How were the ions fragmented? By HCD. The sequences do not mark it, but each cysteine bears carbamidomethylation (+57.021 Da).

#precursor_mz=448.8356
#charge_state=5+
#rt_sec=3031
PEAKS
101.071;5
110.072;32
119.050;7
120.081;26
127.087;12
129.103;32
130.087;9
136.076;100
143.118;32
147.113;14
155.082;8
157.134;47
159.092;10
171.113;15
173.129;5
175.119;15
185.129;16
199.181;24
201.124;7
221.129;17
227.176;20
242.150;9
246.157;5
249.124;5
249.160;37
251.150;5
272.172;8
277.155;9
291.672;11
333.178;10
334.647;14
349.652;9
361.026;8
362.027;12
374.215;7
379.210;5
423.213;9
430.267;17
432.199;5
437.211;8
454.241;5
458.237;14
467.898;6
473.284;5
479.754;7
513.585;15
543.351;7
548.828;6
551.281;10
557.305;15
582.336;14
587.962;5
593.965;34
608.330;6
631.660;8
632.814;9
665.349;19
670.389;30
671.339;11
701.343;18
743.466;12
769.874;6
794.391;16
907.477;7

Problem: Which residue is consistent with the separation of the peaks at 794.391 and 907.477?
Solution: The gap amounts to 113.086; the matching residue is leucine or isoleucine (L/I) at residue mass 113.084.

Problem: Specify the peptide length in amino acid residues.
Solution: 20 residues.

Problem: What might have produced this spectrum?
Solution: YLALGALHHYGHLEGPHQAR
Reliability: firm

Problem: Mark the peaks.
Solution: 175.119 y1 | 246.157 y2 | 374.215 y3 | 608.330 y5 | 665.349 y6 | 333.178 y6 2+ | 794.391 y7 | 907.477 y8 | 454.241 y8 2+ | 551.281 y10 2+ | 632.814 y11 2+ | 701.343 y12 2+ | 467.898 y12 3+ | 769.874 y13 2+ | 513.585 y13 3+ | 593.965 y16 3+ | 631.660 y17 3+ | 277.155 b2 | 249.160 a2 | 127.087 int. GP-CO | 143.118 int. LG-CO | 155.082 int. GP | 157.134 int. LA-CO | 171.113 int. LG | 185.129 int. LA | 242.150 int. ALG | 251.150 int. LH | 379.210 int. GALH | 101.071 Q immonium | 110.072 H immonium | 136.076 Y immonium

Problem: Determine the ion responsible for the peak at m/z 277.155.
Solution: m/z: 277.155 | Ion: b2 | Description: the first 2 residues (YL), charge 1+

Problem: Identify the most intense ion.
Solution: The m/z 136.076 peak is Y immonium, meaning the immonium ion of tyrosine.

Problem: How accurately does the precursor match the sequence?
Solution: Calculated m/z 448.8353 implies an error of +0.8 ppm.